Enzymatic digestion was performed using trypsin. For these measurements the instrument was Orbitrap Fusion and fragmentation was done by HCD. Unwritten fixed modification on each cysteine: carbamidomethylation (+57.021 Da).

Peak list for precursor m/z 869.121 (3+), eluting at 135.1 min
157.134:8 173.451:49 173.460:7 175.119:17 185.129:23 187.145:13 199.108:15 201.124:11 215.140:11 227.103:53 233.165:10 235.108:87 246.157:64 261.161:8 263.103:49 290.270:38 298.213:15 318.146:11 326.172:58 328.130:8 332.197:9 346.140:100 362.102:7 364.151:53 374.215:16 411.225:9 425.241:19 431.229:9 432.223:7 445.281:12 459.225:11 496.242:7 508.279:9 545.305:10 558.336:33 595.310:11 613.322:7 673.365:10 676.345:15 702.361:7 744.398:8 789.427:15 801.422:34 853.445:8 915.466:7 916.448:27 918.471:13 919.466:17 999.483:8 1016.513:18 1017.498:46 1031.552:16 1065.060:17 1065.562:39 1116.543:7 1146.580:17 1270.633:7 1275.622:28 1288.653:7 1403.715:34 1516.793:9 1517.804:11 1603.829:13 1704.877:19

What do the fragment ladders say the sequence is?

For precursor m/z 869.121 and charge 3+: neutral mass 2604.341 Da.

y ions, from the C-terminus, starting at water plus a proton (19.018):
y1 175.119: +156.101 = R
y2 246.157: +71.038 = A
y(n) 432.223: +186.066 = perhaps W, or A + D, or E + G (order unknown)
y(n) 545.305: +113.082 = L/I
y(n) 676.345: +131.040 = M
y(n) 789.427: +113.082 = L/I
y(n) 918.471: +129.044 = E
y(n) 1031.552: +113.081 = L/I
y(n) 1146.580: +115.028 = D
y(n) 1275.622: +129.042 = E
y(n) 1403.715: +128.093 = K
y(n) 1516.793: +113.078 = L/I
y(n) 1603.829: +87.036 = S
y(n) 1704.877: +101.048 = T
The whole peptide (MH+) lies 900.47 above the last y ion, matching residues left unassigned

The b series is read from the N-terminus and starts from a proton (1.007):
b2 263.103: +262.096 = perhaps D + F, or M + M (order unknown)
b3 364.151: +101.048 = T

The complement of y 1704.877 lies 537.33 from b 364.151: residues left unassigned

These singly charged ions give only part of the sequence: (262.096 Da)T(537.33 Da)TSLKEDLELML(186.066 Da)AR. Leu and Ile weigh the same, so both are written L.

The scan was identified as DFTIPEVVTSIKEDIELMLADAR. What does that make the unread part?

DF weighs 262.095, for the gap of 262.096.
IPEVV weighs 537.316, for the gap of 537.33.
AD weighs 186.064, for the gap of 186.066.
The peptide's calculated mass is 2604.336 Da.

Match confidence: 0.99
Ions assigned: 175.12 y1, 246.16 y2, 432.22 y4, 545.31 y5, 676.35 y6, 789.43 y7, 918.47 y8, 1031.55 y9, 1146.58 y10, 1275.62 y11, 1403.72 y12, 702.36 y12++, 1516.79 y13, 1603.83 y14, 1704.88 y15, 1065.06 y19++, 263.10 b2, 364.15 b3, 346.14 b3-H2O, 459.23 b4-H2O, 235.11 a2, 157.13 internal-LA-CO, 185.13 internal-LA, 187.15 internal-TI-CO, 199.11 internal-PE-CO, 201.12 internal-VT, 215.14 internal-TI, 227.10 internal-PE, 326.17 internal-PEV, 425.24 internal-PEVV, 613.32 internal-PEVVTS, 1065.56 y19++ 13C, 1517.80 y13 13C